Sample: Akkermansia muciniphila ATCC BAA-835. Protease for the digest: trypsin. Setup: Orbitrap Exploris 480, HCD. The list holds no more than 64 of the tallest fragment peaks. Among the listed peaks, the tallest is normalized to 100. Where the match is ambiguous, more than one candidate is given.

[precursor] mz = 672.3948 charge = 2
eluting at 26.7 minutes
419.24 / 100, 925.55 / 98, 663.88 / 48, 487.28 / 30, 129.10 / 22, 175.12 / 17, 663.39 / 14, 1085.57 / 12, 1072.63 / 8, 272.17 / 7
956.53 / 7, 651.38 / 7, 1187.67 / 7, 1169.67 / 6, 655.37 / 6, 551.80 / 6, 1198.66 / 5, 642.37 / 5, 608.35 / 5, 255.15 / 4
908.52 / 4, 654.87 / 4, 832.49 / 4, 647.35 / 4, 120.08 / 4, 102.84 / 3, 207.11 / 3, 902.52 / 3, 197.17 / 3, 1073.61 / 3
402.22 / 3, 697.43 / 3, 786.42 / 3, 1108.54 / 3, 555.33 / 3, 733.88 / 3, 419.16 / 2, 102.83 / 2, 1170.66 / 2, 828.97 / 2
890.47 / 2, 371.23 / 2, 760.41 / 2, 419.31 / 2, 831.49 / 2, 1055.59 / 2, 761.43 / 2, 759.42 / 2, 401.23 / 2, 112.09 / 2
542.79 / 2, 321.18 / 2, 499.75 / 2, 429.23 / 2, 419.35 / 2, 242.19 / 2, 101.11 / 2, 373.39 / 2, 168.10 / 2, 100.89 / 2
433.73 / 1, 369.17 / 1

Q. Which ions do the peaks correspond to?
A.
* 175.12 = y1 +R
* 272.17 = y2 +P
* 419.24 = y3 +F
* 647.35 = y5 +LD
* 487.28 = y8++ +GIR
* 551.80 = y9++ +E
* 608.35 = y10++ +I
* 242.19 = b2 +KI
* 371.23 = b3 +E
* 697.43 = b6 +GIR
* 925.55 = b8 +LD
* 1169.67 = b10 +FP
* 255.15 = y2-NH3
* 401.23 = y3-H2O
* 402.22 = y3-NH3
* 786.42 = y6-NH3
* 956.53 = y8-NH3
* 1085.57 = y9-NH3
* 542.79 = y9-H2O++
* 1198.66 = y10-NH3
* 908.52 = b8-NH3
* 1055.59 = b9-NH3
* 101.11 = a1
* 663.39 = precursor-H2O++
* 663.88 = precursor-NH3++
* 112.09 = Imm-R-NH3
* 120.08 = Imm-F

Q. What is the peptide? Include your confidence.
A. KIEGIRLDFPR (prob. 0.99)

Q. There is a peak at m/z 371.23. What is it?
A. The signal at m/z 371.23 is annotated b3: the first 3 residues (KIE), charge 1+.

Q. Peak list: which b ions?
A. b2, b3, b6, b8 and b10.

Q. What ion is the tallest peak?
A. mz=419.24; ion=y3; description=the last 3 residues (FPR), charge 1+

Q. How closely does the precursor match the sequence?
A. The theoretical value, m/z 672.3933, yields a relative error of +2.2 ppm.